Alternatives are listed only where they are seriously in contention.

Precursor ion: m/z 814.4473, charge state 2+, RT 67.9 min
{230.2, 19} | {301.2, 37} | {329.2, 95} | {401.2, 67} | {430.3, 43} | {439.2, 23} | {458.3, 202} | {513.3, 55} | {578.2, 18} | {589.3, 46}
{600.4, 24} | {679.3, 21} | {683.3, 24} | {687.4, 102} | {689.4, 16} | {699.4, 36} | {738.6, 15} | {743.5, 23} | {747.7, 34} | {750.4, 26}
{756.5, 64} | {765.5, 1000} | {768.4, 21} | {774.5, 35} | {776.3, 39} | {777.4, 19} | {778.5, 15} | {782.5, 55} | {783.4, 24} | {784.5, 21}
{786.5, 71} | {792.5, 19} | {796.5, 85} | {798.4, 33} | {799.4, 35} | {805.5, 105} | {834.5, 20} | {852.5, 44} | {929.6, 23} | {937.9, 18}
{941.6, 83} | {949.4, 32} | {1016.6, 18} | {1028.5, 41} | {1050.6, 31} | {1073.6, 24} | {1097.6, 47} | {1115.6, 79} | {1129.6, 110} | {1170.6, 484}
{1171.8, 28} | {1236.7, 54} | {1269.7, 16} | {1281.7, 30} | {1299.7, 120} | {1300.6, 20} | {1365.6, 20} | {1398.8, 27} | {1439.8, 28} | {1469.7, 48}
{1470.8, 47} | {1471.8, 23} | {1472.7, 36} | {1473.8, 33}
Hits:
  [TMT6plex]-VEPGSLESSPGLGR[Methyl] - 90%
Modifications: a TMT 6/10/11-plex tag on the N-terminus and methylation on R14 | Theoretical neutral mass: 1626.8780 Da | Error: +1.3 ppm | Explained intensity: 44% | Bonds covered: 10 of 13 | Source protein: La-related protein 4B (LARP4B, Q92615) | Residues: 480-493 | Stretches of unproven order: L6-E7, P10-G11, L12-G13
Annotated peaks: 513.3 is y5, 600.4 is y6, 687.4 is y7, 929.6 is y9, 1016.6 is y10, 1073.6 is y11, 1170.6 is y12, 1299.7 is y13, 329.2 is b1, 458.3 is b2, 699.4 is b5, 941.6 is b7, 1028.5 is b8, 1115.6 is b9, 1269.7 is b11, 1439.8 is b13, 798.4 is y8-H2O, 799.4 is y8-NH3, 1281.7 is y13-H2O, 1097.6 is b9-H2O, 301.2 is a1, 430.3 is a2, 805.5 is parent-H2O++, 1171.8 is y12 M+1, 1300.6 is y13 M+1

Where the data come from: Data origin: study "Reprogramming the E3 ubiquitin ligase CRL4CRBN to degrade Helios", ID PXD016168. The sample analysed here came from Homo sapiens. Conditions of this sample: run type: fraction series; strain: Jurkat; material: cells; health: T-cell acute lymphoblastic leukemia cell line; time: 4 hours; tmt channels: vehicle (DMSO) x3, ALV1 1 µM, ALV2 1 µM; fraction: 7. Cleavage enzyme: trypsin. The mass spectrometer used was Orbitrap Fusion Lumos, with CID as the fragmentation method. Expect fragment mass errors of up to 0.5 m/z.